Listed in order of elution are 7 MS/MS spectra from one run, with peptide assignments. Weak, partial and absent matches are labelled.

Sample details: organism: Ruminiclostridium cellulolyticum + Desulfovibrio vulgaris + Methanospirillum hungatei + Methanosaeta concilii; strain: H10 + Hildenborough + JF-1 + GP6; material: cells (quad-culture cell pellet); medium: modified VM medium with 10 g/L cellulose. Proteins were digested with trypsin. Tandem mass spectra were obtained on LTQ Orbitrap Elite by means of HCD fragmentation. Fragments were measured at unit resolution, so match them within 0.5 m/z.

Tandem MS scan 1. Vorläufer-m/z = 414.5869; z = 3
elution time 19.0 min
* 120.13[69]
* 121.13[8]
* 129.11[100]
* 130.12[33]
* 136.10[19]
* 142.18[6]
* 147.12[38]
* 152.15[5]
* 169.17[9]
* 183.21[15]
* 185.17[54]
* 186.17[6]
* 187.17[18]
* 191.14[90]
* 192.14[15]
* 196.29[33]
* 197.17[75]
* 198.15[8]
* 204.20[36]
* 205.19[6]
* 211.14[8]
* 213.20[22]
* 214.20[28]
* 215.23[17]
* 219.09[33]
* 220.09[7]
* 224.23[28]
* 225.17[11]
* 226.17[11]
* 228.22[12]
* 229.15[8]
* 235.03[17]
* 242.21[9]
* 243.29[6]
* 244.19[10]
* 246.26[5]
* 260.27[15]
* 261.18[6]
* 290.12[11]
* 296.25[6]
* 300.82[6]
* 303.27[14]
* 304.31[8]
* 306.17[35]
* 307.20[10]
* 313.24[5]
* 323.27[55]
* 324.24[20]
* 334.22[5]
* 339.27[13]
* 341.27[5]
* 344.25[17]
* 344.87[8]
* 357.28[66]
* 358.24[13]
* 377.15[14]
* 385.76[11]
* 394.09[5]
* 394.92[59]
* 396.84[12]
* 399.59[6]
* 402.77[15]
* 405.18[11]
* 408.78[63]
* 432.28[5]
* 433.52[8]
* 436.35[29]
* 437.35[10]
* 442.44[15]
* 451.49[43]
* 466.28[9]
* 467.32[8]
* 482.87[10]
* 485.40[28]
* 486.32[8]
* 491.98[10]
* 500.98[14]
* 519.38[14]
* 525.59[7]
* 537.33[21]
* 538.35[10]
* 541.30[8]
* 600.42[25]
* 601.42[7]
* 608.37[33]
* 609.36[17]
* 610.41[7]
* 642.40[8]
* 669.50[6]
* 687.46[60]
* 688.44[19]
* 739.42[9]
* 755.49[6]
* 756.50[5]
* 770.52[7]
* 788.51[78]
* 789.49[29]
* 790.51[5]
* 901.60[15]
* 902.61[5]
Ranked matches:
1. QIVLTSN(deam)KPLK (almost certain, 98%)
Theoretical neutral mass: 1240.7391 Da
Ions assigned: y1-H2O (129.11); y1 (147.12); a2 (214.20); b2-H2O (224.23); b2 (242.21); y2 (260.27); y5(2+) (300.82); b3-H2O (323.27); y3-H2O (339.27); b3 (341.27); y6(2+) (344.25); y3 (357.28); y3+i (358.24); y7(2+) (394.92); parent-H2O(3+) (408.78); b4-H2O (436.35); y8(2+) (451.49); y4 (485.40); y4+i (486.32); b9(2+) or y9-H2O(2+) (491.98); y9(2+) (500.98); b5-H2O (537.33); y5 (600.42); y5+i (601.42); b6 (642.40); y6 (687.46); y6+i (688.44); b7-H2O (739.42); y7-H2O (770.52); y7 (788.51); y7+i (789.49); y8 (901.60); y8+i (902.61)

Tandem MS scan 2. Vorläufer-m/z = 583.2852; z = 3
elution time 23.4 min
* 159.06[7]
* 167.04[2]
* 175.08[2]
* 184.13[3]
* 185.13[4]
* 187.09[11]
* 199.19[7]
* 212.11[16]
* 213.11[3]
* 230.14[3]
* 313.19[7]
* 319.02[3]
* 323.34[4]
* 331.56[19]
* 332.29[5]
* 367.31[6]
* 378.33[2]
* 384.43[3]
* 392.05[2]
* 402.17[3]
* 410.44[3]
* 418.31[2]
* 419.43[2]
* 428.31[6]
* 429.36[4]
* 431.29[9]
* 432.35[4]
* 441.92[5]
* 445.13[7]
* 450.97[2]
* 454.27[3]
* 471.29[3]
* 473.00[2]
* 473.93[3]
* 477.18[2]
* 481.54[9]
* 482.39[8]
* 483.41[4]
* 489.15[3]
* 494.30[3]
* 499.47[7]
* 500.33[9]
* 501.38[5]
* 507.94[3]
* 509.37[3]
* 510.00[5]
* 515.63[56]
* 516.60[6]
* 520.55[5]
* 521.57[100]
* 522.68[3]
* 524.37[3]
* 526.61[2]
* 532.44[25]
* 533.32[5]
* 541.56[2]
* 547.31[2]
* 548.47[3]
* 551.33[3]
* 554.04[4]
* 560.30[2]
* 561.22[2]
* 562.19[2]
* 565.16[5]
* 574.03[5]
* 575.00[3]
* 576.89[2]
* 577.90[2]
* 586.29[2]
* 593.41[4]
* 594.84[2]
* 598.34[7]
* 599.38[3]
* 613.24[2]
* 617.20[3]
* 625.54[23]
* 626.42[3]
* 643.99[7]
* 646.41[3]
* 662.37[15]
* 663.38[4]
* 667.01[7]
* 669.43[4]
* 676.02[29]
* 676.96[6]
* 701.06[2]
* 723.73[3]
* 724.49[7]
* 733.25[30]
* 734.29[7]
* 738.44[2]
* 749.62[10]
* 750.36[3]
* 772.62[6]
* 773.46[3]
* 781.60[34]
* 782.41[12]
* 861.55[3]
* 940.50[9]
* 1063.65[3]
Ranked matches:
1. ADPNTWTTKAPM(ox)ATAR (almost certain, 99%)
Theoretical neutral mass: 1746.8359 Da
Ions assigned: y1 (175.08); b2 (187.09); y6(2+) (331.56); y4 (418.31); y8(2+) (431.29); y9(2+) (481.54); y14-H2O(3+) or y14-NH3(3+) (515.63); y14(3+) (521.57); y10(2+) (532.44); y11(2+) (625.54); y6 (662.37); y6+i (663.38); y12(2+) (676.02); y7 or y13(2+) (733.25); y14(2+) (781.60); y8 (861.55); y10 (1063.65)

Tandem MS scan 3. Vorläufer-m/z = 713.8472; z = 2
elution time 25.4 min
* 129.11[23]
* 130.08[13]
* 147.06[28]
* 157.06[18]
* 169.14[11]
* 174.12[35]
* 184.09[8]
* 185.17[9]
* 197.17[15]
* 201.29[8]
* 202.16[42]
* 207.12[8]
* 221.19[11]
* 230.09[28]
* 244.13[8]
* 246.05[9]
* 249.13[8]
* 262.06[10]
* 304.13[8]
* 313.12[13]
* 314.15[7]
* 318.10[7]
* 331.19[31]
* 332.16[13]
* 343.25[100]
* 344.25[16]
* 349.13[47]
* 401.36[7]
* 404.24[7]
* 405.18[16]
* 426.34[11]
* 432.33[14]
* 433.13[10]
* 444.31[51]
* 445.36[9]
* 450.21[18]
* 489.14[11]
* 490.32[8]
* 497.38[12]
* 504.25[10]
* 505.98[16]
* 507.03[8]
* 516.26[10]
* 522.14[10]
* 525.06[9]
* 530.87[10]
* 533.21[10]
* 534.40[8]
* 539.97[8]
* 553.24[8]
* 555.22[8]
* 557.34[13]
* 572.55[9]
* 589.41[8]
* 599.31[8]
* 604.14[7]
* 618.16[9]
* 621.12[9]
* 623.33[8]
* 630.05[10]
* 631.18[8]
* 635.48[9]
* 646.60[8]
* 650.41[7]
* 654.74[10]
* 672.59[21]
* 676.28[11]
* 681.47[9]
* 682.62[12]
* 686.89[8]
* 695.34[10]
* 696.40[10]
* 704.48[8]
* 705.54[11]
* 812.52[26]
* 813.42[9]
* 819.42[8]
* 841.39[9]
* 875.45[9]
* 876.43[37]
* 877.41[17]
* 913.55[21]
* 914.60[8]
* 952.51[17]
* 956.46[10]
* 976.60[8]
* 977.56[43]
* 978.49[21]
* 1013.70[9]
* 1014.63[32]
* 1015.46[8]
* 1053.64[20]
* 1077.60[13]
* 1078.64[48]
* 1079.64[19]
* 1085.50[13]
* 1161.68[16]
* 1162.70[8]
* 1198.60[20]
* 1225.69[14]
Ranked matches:
1. NSFTTGM(ox)N(deam)ITPVK (almost certain, 99%)
Theoretical neutral mass: 1425.6810 Da
Ions assigned: y1-H2O (129.11); y1 (147.06); a2 (174.12); b2-H2O (184.09); b2-NH3 (185.17); b2 (202.16); b3-H2O (331.19); y3 (343.25); b3 (349.13); y7-H2O(2+) (401.36); y4-H2O (426.34); y4 (444.31); y4+i (445.36); b4 (450.21); b5-H2O (533.21); y10(2+) (539.97); y5 (557.34); y7 (819.42); y8 (876.43); y8+i (877.41); y9 (977.56); y9+i (978.49); y10 (1078.64); y10+i (1079.64); y11 (1225.69)

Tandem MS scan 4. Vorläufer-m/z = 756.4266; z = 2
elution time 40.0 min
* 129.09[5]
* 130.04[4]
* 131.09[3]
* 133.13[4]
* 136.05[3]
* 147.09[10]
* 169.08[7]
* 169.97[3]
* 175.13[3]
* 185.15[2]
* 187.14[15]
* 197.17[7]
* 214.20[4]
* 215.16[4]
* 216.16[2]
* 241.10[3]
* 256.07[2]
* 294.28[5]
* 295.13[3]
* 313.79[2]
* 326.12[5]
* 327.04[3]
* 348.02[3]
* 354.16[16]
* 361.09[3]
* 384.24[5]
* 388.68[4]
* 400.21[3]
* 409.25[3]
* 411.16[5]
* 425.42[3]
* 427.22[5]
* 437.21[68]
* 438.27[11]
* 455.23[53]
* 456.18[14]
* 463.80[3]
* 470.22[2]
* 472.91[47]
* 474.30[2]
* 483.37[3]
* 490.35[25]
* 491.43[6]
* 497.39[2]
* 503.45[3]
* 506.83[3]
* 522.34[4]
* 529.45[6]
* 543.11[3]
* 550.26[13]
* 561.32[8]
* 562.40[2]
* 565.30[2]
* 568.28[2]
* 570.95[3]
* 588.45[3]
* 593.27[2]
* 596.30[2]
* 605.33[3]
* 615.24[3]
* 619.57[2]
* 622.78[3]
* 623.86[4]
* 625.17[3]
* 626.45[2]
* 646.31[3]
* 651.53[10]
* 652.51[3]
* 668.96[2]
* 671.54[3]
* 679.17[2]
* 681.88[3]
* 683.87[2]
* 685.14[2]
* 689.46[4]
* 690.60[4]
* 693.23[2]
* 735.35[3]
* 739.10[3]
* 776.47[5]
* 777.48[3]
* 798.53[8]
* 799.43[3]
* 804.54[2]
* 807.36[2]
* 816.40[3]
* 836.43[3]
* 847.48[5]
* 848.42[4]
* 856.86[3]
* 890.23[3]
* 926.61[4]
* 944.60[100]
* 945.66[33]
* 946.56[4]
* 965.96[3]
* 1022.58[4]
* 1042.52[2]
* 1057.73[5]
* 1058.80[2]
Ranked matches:
1. E(-h2o)EITIPASKAPVFK (about even, 50%)
2. EE(-h2o)ITIPASKAPVFK (less likely, 20%)
3. EEIT(-h2o)IPASKAPVFK (less likely, 20%)
The fragments leave the site open.
Ions assigned, assuming the first: y1-H2O (129.09); y1 (147.09); b2 (241.10); y2 (294.28); a3 (326.12); b3 (354.16); a4 (427.22); b4-H2O (437.21); b4-H2O+i (438.27); b4 (455.23); b4+i (456.18); y9(2+) (472.91); y4 (490.35); y4+i (491.43); b5-H2O (550.26); y5 (561.32); y5+i (562.40); b5 (568.28); y6 (689.46); y7 (776.47); y7+i (777.48); y8 (847.48); y9 (944.60); y9+i (945.66); b10 (1022.58); y10 (1057.73); y10+i (1058.80)

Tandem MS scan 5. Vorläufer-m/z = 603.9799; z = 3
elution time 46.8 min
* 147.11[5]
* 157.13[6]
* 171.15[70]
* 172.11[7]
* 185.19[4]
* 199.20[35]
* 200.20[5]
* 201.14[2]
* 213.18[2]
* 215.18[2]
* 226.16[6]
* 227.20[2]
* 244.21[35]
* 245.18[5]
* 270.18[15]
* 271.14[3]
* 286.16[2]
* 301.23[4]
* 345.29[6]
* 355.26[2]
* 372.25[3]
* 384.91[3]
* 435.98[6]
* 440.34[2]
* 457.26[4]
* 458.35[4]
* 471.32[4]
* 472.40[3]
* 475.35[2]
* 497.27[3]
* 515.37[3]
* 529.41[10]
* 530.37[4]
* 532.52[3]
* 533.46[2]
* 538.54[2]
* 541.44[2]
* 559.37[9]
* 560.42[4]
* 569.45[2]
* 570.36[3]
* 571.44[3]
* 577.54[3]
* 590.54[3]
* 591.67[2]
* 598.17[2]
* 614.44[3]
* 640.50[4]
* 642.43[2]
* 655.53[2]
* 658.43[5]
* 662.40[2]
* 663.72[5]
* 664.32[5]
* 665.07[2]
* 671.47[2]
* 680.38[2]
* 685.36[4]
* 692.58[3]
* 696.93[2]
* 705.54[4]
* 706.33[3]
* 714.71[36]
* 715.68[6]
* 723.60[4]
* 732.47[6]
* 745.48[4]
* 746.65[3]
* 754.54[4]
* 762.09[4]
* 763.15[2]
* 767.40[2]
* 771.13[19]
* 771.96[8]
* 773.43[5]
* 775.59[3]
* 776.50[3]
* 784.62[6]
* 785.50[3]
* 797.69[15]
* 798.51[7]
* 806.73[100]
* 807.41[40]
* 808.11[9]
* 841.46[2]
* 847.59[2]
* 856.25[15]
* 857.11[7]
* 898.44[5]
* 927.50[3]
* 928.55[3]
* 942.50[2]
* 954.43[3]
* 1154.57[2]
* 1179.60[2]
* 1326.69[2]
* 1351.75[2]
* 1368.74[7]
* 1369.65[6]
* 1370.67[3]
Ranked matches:
1. VVALTFDDGPDVTLTPK and a sodium ion in place of a proton (+21.982 Da), position not fixed by the fragments (highly likely, 90%)
Ions assigned: y1 (147.11); a2 (171.15); b2 (199.20); y2-H2O (226.16); y2 (244.21); b3 (270.18); y3 (345.29); y8(2+) (435.98); y4-H2O (440.34); y4 (458.35); y5 (559.37); y5+i (560.42); y6 (658.43); y13(2+) (714.71); y14(2+) (771.13); y7 (773.43); y15-H2O(2+) (797.69); y15(2+) (806.73); y16(2+) (856.25); y9 (927.50); y11 (1179.60); y12 (1326.69)

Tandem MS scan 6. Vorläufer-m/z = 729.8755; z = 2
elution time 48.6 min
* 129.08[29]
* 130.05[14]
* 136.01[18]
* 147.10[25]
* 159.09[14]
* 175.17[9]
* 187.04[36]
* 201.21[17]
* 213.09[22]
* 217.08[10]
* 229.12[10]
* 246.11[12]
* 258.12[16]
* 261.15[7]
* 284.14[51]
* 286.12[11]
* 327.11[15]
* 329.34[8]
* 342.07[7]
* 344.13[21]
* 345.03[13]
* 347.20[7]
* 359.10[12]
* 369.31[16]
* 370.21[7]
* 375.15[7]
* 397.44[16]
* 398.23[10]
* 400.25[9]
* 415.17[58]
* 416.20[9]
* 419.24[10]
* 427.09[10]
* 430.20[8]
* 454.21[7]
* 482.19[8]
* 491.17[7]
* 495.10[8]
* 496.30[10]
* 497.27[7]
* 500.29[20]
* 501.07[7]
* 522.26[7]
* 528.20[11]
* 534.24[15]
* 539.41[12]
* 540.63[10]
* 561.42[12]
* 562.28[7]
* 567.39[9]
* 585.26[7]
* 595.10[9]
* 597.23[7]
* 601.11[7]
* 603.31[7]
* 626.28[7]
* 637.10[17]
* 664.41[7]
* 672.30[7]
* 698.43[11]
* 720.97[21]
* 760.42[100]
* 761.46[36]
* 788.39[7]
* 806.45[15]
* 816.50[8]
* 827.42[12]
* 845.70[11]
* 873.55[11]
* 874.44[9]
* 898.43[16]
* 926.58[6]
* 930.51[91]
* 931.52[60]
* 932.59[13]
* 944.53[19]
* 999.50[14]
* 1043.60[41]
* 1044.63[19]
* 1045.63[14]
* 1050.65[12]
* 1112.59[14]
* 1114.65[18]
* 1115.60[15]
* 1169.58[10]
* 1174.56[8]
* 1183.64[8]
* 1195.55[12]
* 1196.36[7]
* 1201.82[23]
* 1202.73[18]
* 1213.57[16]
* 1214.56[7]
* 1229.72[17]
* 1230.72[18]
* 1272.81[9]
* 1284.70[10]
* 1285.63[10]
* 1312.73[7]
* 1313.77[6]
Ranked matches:
1. DAASAVVFDTLTVK and a sodium ion in place of a proton (+21.982 Da), position not fixed by the fragments (highly likely, 90%)
Ions assigned: y1-H2O (129.08); y1 (147.10); a2 (159.09); b2 (187.04); y2 (246.11); b3 (258.12); b4-H2O (327.11); y3-H2O (329.34); y3 (347.20); b5 (416.20); y9(2+) (522.26); y5 (561.42); y12(2+) (637.10); y13(2+) (672.30); y6 (698.43); parent-H2O(2+) (720.97); y7-H2O (827.42); b9 (898.43); y8-H2O (926.58); y8 (944.53); b10 (999.50); y9 (1043.60); y9+i (1044.63); b11 (1112.59); y10 (1114.65); y10+i (1115.60); y11-H2O (1183.64); b12-H2O (1195.55); b12-H2O+i (1196.36); b12 (1213.57); b12+i (1214.56); y12 (1272.81); a13 (1284.70); b13 (1312.73); b13+i (1313.77)

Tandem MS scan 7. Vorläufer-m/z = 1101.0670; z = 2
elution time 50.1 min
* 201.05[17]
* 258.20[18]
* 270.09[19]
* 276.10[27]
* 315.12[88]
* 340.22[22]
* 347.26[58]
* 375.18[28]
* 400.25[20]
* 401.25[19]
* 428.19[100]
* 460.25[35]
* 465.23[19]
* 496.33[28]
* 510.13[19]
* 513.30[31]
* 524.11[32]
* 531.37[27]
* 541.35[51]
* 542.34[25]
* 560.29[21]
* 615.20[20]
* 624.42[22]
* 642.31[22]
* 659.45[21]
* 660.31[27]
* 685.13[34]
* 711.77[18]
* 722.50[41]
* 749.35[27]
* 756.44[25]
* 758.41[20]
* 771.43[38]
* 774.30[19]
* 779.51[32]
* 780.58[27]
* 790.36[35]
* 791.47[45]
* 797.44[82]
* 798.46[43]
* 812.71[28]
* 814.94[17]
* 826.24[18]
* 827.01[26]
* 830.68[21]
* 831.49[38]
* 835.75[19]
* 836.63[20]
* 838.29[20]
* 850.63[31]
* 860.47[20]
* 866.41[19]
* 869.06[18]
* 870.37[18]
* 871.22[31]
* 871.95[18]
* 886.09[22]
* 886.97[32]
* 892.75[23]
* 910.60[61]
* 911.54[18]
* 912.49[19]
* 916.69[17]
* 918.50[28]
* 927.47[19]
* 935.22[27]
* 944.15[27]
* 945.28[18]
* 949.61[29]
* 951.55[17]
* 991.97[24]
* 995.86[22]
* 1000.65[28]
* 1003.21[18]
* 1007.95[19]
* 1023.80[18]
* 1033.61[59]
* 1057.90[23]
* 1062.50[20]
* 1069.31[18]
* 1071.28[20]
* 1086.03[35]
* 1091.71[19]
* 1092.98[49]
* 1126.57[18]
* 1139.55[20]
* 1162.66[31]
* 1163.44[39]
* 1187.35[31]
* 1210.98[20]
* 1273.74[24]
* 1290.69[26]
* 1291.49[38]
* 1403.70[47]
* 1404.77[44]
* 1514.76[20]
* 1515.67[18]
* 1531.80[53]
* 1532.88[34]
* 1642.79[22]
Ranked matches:
1. AENLLKQIQEGADMQALAEK isolated at M+1 (almost certain, 99%)
Theoretical neutral mass: 2199.1205 Da
Ions assigned: b2 (201.05); y2-H2O (258.20); y2 (276.10); b3 (315.12); y3 (347.26); a4 (400.25); b4 (428.19); y4 (460.25); a5 or y5-H2O (513.30); y5 (531.37); b5 (541.35); b5+i (542.34); y6 (659.45); b14(2+) (771.43); b7-H2O (779.51); y7 (790.36); b7 (797.44); b7+i (798.46); y15(2+) (830.68); y16(2+) (886.97); b8 (910.60); b8+i (911.54); y18(2+) (1000.65); y10 (1033.61); parent-H2O(2+) (1091.71); y11 (1162.66); y12 (1290.69); y13 (1403.70); y13+i (1404.77); y14-NH3 (1514.76); y14-NH3+i (1515.67); y14 (1531.80); y14+i (1532.88); y15-NH3 (1642.79)